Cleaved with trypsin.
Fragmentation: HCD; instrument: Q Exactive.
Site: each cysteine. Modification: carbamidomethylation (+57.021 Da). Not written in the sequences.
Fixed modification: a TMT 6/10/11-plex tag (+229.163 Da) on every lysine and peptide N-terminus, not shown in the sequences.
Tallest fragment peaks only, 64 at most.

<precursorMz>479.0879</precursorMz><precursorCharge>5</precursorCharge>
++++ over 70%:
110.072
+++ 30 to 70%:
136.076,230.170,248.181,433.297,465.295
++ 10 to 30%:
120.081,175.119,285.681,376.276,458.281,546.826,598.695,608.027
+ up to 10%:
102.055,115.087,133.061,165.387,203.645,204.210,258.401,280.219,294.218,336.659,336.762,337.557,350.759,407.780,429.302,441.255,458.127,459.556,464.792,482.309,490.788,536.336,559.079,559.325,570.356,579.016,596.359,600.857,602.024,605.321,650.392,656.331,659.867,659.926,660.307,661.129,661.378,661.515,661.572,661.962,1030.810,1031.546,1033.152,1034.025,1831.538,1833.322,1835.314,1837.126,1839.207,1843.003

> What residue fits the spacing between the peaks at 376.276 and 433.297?
The gap comes to 57.021. The residue that fits is glycine (G), residue mass 57.021.

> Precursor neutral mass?
It comes to 2390.403 Da, via (m/z − 1.00728) × 5.

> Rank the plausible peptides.
KINDYVEKGSHGK (99%)

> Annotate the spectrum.
- imm(H), 110.072
- y2, 433.297
- b4++, 465.295
- cleaved tag, 230.170
- imm(Y), 136.076
- y1, 376.276
- b5++, 546.826
- y3++, 285.681
- b10+++, 608.027
- b9+++, 579.016
- y7++, 600.857
- y3, 570.356
- imm(E), 102.055
- b3++, 407.780
- b1++, 294.218
- y8++, 650.392
- b6++, 596.359
- y6++, 536.336
- b2++, 350.759